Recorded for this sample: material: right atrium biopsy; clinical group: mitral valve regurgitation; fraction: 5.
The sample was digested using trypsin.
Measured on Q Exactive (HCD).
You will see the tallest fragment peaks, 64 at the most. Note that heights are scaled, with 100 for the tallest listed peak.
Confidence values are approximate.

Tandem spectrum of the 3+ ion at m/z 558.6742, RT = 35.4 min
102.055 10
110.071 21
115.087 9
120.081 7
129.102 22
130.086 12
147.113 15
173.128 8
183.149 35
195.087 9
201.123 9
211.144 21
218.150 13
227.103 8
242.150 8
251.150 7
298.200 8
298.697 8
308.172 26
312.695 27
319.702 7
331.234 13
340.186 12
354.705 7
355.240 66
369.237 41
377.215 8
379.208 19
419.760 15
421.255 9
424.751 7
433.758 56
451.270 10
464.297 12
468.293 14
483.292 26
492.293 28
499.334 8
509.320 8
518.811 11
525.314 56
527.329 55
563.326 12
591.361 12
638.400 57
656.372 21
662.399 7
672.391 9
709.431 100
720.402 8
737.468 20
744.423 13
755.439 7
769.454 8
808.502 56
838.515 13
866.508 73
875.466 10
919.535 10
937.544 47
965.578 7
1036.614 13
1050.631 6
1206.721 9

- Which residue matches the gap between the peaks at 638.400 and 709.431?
  The two peaks differ by 71.031; this matches alanine (A), residue mass 71.037.

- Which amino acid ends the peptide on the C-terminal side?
  Lysine [K].

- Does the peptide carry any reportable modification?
  No.

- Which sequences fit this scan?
  RKIEPLEVALGHLAK
ID confidence: 0.99

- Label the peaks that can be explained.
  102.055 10 immonium E
110.071 21 immonium H
115.087 9 ?
120.081 7 ?
129.102 22 y1-H2O
130.086 12 y1-NH3
147.113 15 y1
173.128 8 ?
183.149 35 PL-CO internal
195.087 9 GH internal
201.123 9 y2-NH3
211.144 21 PL internal
218.150 13 y2
227.103 8 EP internal
242.150 8 ALG internal
251.150 7 HL internal
298.200 8 ?
298.697 8 ?
308.172 26 LGH internal
312.695 27 b5^2
319.702 7 y6^2
331.234 13 y3
340.186 12 IEP internal
354.705 7 ?
355.240 66 ?
369.237 41 b6^2
377.215 8 ?
379.208 19 ALGH internal
419.760 15 ?
421.255 9 LGHL internal
424.751 7 b7-H2O^2
433.758 56 b7^2
451.270 10 y4-NH3
464.297 12 ?
468.293 14 y4
483.292 26 b8^2
492.293 28 ?
499.334 8 a4
509.320 8 b4-H2O
518.811 11 b9^2
525.314 56 y5
527.329 55 b4
563.326 12 ?
591.361 12 ?
638.400 57 y6
656.372 21 ?
662.399 7 ?
672.391 9 b12^2
709.431 100 y7
720.402 8 ?
737.468 20 b6
744.423 13 ?
755.439 7 ?
769.454 8 ?
808.502 56 y8
838.515 13 a7
866.508 73 b7
875.466 10 ?
919.535 10 y9-H2O
937.544 47 y9
965.578 7 b8
1036.614 13 b9
1050.631 6 y10
1206.721 9 b11

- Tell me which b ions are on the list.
  b4, b5, b6, b7, b8, b9, b11 and b12.

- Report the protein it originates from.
  Titin (TTN, Q8WZ42), residues 4387 to 4401.